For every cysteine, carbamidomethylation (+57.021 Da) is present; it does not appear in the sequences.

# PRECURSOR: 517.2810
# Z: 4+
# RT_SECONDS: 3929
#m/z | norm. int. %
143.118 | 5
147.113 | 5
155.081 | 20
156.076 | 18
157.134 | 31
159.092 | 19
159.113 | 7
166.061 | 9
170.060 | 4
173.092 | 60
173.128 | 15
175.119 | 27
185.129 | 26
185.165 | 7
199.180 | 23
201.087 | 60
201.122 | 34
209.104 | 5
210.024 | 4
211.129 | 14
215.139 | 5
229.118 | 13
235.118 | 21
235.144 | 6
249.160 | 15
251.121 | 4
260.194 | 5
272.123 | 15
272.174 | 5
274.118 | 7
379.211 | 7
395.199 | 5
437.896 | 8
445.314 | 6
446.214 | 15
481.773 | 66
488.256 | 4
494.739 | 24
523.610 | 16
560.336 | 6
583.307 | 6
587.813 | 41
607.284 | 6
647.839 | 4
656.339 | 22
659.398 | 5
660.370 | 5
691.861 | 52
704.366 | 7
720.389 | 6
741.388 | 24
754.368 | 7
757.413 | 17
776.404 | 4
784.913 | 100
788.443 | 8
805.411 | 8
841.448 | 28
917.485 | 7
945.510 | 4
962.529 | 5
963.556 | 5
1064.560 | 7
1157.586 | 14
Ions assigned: y1 = 175.119; y7 = 962.529; y7++ = 481.773; y9++ = 587.813; y10++ = 656.339; y10+++ = 437.896; y11++ = 691.861; y12++ = 741.388; y13++ = 784.913; y13+++ = 523.610; y14++ = 841.448; b2 = 201.087; b3 = 272.123; b13++ = 704.366; y7-NH3 = 945.510; y9-NH3 = 1157.586; y10-NH3++ = 647.839; y13-NH3++ = 776.404; a2 = 173.092; internal AL-CO = 157.134; internal AL = 185.129; internal AH = 209.104; internal HP = 235.118
Possible peptides:
1. AEALISVAHPDFREELIR: 0.99
Bond coverage: 11 of 17; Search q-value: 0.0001
Likely interfering peptide: LSWTFEEVDGKLK (3+, m/z 517.94): y1 = 147.113; b2 = 201.122; y2 = 260.194; y4 = 445.314; y5 = 560.336; y8 = 917.485; y9 = 1064.560

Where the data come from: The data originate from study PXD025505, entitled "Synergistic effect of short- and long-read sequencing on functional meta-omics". Digestion: trypsin. Acquired on Q Exactive HF.